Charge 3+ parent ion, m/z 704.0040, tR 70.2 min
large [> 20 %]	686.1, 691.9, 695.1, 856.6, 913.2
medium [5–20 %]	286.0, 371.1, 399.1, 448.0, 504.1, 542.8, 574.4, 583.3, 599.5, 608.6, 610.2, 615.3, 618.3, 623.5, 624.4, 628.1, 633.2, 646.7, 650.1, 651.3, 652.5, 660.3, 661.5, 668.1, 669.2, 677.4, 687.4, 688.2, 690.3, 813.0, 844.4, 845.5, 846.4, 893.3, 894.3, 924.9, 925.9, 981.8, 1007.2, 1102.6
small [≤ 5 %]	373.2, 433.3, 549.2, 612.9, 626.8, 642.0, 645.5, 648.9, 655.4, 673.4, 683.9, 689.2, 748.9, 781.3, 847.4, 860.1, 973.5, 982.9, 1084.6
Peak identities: 286.0: b3+, 399.1: b4+, 549.2: y4+, 615.3: b6+, 628.1: y10++, 646.7: y16+++, 691.9: y11++, 781.3: b14++, 813.0: y13++, 856.6: y14++, 913.2: y15++
Putative peptide: N[Deamidated]GLISELQFDKEDAEWSK (95%)
Modifications: deamidation on N1; Formula: C93H140N22O34; Bonds covered: 8 of 17; Protein: Vitellogenin-2 (vit-2, P05690); Position in protein: 117-134; Organism: Caenorhabditis elegans

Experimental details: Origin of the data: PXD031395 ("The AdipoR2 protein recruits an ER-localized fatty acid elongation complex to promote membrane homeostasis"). Species in the dataset: Caenorhabditis elegans and Homo sapiens. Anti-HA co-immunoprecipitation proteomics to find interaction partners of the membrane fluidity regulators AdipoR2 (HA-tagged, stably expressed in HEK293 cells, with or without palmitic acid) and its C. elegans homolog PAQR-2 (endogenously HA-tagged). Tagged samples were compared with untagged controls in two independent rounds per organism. Conditions of this sample: material: whole worms; extract: anti-HA immunoprecipitate; method: Orbitrap Fusion, CID ion trap. The enzyme used for digestion was trypsin. Method used for fragmentation: CID. Expect fragment mass errors of up to 0.5 m/z.